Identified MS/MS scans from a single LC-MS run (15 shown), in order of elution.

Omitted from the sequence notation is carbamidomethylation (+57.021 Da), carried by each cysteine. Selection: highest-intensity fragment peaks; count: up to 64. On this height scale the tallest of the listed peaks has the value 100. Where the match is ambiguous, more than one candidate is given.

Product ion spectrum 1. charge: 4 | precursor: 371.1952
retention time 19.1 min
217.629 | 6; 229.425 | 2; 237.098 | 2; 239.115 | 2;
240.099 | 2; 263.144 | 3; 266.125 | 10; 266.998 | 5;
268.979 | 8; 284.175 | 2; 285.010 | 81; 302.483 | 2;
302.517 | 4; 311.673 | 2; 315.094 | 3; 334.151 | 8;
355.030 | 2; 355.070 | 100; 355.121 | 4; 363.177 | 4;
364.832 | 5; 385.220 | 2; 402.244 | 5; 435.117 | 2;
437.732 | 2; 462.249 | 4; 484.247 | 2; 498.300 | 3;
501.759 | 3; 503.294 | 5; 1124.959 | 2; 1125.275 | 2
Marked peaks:
  266.125 b3
  284.175 y2
  363.177 b4
  385.220 y3
  437.732 y7-NH3++
  462.249 b5
  498.300 y4
  501.759 y8-H2O++
Candidate sequences:
1) GHAPVEQQHITHK [90%]
Calculated monoisotopic mass: 1480.7535 Da; Organism: Homo sapiens; Residues the ladder does not order: G1-A3, E6-H9, H12-K13

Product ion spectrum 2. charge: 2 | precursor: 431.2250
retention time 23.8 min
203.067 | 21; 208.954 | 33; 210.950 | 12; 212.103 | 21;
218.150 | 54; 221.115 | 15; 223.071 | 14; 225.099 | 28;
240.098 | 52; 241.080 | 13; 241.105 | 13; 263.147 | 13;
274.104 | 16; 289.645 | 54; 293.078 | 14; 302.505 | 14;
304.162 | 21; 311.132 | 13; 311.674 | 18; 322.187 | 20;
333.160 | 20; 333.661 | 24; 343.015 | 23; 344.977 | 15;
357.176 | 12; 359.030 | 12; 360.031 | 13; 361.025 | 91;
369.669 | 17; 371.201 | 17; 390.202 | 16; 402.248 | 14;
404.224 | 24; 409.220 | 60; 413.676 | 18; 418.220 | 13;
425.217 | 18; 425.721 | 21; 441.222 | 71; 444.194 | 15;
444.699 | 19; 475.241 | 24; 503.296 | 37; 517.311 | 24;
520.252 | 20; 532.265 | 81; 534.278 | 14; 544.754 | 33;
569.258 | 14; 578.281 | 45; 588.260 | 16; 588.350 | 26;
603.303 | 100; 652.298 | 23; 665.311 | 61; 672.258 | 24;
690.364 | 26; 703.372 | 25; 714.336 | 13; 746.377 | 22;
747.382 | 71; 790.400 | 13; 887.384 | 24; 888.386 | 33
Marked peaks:
  274.104 b3
  404.224 y4
  517.311 y5
  588.350 y6
  703.372 y7
  790.400 y8
Candidate sequences:
1) ASDALTGAR [90%]
Calculated monoisotopic mass: 860.4352 Da; Organism: Homo sapiens; Residues the ladder does not order: T6-R9

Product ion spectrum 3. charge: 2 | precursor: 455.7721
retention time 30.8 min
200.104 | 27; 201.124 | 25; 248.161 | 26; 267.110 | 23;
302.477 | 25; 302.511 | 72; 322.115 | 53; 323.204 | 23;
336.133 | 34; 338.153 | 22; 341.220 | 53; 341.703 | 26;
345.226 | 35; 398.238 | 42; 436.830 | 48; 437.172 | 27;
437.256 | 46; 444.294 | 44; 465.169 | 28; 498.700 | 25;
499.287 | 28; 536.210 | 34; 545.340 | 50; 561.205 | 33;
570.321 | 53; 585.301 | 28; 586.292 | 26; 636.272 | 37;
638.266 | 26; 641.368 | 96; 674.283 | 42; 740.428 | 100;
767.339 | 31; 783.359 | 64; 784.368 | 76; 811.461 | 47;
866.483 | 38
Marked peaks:
  323.204 b4-H2O
  341.220 b4
  398.238 y4
  499.287 y5
  570.321 b7
  641.368 y7
  740.428 y8
  811.461 y9
Candidate sequences:
1) VAVAATGPPK [99%]
Calculated monoisotopic mass: 909.5284 Da; Organism: Homo sapiens; Residues the ladder does not order: P8-K10

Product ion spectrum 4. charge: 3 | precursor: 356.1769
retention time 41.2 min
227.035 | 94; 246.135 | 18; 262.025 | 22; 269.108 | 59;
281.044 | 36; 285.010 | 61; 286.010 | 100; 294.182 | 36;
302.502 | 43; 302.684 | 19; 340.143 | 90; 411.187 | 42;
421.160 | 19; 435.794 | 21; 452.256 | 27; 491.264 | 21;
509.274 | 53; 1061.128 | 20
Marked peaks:
  246.135 y5-H2O++
  269.108 b2
  294.182 y2
  340.143 b3
  411.187 b4
  452.256 y4
  491.264 y5-H2O
  509.274 y5
Candidate sequences:
1) MHAAFGGTFK [99%]
Calculated monoisotopic mass: 1065.5066 Da; Organism: Homo sapiens; Residues the ladder does not order: M1-H2, G7-T8, F9-K10

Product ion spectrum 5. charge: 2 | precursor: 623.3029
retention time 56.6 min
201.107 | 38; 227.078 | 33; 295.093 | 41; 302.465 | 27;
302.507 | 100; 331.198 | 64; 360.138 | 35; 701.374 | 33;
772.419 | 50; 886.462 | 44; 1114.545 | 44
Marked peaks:
  201.107 a2
  331.198 y3
  360.138 b3
  701.374 y7
  772.419 y8
  886.462 y9
  1114.545 y11
Candidate sequences:
1) MPMNAALGEPSK [90%]
Calculated monoisotopic mass: 1244.5893 Da; Organism: Homo sapiens; Residues the ladder does not order: P2-M3, A6-E9, P10-K12

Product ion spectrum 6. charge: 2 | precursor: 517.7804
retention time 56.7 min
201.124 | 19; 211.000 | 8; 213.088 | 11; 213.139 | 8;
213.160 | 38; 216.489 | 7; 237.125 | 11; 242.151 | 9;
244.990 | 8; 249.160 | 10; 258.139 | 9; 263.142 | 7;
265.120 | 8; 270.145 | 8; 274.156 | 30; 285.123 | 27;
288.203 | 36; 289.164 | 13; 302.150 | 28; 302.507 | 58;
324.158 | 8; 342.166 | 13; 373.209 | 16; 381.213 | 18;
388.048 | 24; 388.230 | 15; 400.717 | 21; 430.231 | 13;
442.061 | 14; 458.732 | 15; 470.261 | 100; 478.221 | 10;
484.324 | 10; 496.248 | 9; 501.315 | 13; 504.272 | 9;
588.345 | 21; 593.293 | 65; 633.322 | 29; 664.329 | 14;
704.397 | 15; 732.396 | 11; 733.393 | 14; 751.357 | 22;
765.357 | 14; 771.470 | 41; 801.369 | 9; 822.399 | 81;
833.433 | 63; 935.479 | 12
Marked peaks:
  213.160 b2
  324.158 y6-NH3++
  381.213 y3
  593.293 y5
  664.329 y6
  751.357 y7
  822.399 y8
  935.479 y9
Candidate sequences:
1) VLASAPDFSK [99%]
Calculated monoisotopic mass: 1033.5444 Da; Organism: Homo sapiens; Residues the ladder does not order: P6-D7, F8-K10

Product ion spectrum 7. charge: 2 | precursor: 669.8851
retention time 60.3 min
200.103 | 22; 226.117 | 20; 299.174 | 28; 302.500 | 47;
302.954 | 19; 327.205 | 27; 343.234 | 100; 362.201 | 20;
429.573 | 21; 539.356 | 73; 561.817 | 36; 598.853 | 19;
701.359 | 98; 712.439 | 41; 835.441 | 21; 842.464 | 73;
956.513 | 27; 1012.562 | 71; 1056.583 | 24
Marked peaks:
  200.103 internal QA
  299.174 internal VQA
  327.205 b3
  343.234 y3
  539.356 y5
  561.817 y11-H2O++
  842.464 y8
  1012.562 y10
Candidate sequences:
1) VVQAVSTDPVPVK [90%]
Calculated monoisotopic mass: 1337.7555 Da; Organism: Homo sapiens; Residues the ladder does not order: V1-Q3, A4-V5, S6-D8, P9-V10, P11-K13

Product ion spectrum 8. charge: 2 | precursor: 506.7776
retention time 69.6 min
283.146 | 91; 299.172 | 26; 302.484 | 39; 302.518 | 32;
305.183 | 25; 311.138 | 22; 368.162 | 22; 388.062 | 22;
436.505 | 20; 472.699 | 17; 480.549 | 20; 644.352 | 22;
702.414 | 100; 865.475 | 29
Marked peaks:
  283.146 a2
  299.172 internal GLQ
  305.183 y3
  311.138 b2
  368.162 b3
  702.414 y7
  865.475 y8
Candidate sequences:
1) FYGLQVTGK [99%]
Calculated monoisotopic mass: 1011.5389 Da; Organism: Homo sapiens; Residues the ladder does not order: L4-V6, T7-K9

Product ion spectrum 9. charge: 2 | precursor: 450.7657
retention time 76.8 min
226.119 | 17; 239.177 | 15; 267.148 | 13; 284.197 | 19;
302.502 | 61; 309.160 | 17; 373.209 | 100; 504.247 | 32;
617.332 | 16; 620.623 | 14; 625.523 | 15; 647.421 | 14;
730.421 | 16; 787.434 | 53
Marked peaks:
  284.197 b3
  373.209 y3
  504.247 y4
  617.332 y5
  730.421 y6
  787.434 y7
Candidate sequences:
1) LGLLMPEK [99%]
Calculated monoisotopic mass: 899.5150 Da; Organism: Homo sapiens; Residues the ladder does not order: P6-K8

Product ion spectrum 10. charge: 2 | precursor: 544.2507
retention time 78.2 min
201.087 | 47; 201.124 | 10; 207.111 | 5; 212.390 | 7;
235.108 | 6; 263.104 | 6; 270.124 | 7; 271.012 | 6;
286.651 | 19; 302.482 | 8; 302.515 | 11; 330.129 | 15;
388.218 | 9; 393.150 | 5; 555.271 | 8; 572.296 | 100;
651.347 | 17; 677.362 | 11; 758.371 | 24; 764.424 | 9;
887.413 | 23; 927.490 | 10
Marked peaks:
  201.087 b2
  286.651 y4++
  330.129 b3
  555.271 y4-NH3
  572.296 y4
  758.371 y5
  887.413 y6
Candidate sequences:
1) AEEWPWNR [90%]
Calculated monoisotopic mass: 1086.4883 Da; Organism: Homo sapiens; Residues the ladder does not order: A1-E2, P5-R8

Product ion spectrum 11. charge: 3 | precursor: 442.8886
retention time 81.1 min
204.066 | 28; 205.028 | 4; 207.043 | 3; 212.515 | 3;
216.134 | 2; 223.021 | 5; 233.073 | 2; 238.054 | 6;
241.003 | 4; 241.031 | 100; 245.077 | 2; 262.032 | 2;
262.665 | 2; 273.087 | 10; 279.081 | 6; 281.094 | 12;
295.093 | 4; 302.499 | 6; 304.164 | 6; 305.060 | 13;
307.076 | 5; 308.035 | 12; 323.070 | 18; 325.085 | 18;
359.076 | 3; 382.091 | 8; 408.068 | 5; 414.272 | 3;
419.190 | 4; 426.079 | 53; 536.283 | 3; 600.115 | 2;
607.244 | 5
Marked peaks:
  304.164 y2
  419.190 y3
  536.283 b5
  607.244 y5
Candidate sequences:
1) DGIHLALGMDER [90%]
Calculated monoisotopic mass: 1325.6398 Da; Organism: Homo sapiens; Residues the ladder does not order: D1-L5, A6-L7, G8-M9, E11-R12

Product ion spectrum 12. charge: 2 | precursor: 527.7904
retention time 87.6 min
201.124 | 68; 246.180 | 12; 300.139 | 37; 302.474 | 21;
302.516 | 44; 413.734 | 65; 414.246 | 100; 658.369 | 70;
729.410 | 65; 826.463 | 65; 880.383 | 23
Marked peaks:
  201.124 a2
  300.139 internal PAM
  413.734 y8++
  414.246 y4
  658.369 y6
  729.410 y7
  826.463 y8
Candidate sequences:
1) DIPAMLPAAR [90%]
Calculated monoisotopic mass: 1053.5641 Da; Organism: Homo sapiens; Residues the ladder does not order: D1-I2, M5-L6, P7-R10

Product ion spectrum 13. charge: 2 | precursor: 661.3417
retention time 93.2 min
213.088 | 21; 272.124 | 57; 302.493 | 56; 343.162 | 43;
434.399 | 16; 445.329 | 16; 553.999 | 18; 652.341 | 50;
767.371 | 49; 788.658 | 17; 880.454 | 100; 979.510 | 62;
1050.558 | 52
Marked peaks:
  272.124 b3
  343.162 b4
  652.341 y6
  767.371 y7
  880.454 y8
  1050.558 y10
Candidate sequences:
1) DGVAVLDAGSYVR [90%]
Calculated monoisotopic mass: 1320.6674 Da; Organism: Homo sapiens; Residues the ladder does not order: D1-V3, A8-R13

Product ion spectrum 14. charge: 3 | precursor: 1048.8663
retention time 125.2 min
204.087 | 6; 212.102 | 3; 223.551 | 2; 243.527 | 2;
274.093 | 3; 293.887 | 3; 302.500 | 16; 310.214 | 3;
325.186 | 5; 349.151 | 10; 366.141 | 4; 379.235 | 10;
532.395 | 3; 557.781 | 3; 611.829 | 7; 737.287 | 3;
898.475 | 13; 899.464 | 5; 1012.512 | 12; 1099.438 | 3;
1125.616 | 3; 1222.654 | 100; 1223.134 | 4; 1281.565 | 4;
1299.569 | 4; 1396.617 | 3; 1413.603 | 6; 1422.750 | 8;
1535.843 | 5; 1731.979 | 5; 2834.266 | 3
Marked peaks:
  212.102 internal NP
  310.214 internal PVL
  325.186 internal LNP
  349.151 b3
  611.829 y11++
  737.287 b6
  898.475 y8
  1012.512 y9
  1099.438 b9
  1125.616 y10
  1222.654 y11
  1281.565 b11-H2O
  1299.569 b11
  1413.603 b12
  1422.750 y13
  1535.843 y14
  1731.979 y16
Candidate sequences:
1) NAYMEQSFQSLNPVLSLPINPAQVEQAR [90%]
Calculated monoisotopic mass: 3143.5710 Da; Organism: Homo sapiens; Residues the ladder does not order: N1-Y3, M4-Q6, S7-Q9, S10-L11, P13-V14, S16-L17, P21-R28

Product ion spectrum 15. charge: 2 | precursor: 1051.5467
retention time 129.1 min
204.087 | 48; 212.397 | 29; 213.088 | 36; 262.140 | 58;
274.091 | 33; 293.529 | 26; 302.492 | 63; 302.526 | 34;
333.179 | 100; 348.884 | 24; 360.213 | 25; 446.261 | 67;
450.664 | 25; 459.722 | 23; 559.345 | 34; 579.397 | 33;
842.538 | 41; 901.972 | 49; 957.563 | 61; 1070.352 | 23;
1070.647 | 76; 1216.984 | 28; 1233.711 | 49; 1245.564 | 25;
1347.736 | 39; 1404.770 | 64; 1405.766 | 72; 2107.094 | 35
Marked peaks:
  213.088 internal PD
  262.140 y2
  333.179 y3
  446.261 y4
  559.345 y5
  842.538 y8
  901.972 y16++
  957.563 y9
  1070.647 y10
  1233.711 y11
  1404.770 y13
  1405.766 y13 M+1
Candidate sequences:
1) GLEPDWGNYLDGLLILADK [99%]
Calculated monoisotopic mass: 2101.0732 Da; Organism: Homo sapiens; Residues the ladder does not order: G1-E3, P4-W6, G7-N8, G12-L14, D18-K19

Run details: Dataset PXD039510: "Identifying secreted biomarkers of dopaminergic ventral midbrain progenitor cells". The biological source of the sample is Homo sapiens. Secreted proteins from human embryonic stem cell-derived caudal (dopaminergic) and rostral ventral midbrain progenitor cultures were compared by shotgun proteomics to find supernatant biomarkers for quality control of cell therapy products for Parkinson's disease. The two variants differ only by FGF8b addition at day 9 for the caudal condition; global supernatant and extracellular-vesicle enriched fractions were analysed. Experimental condition: method: label-free LC-MS/MS, Q Exactive HF-X. The proteins were cleaved with trypsin. Peptides were fragmented with HCD.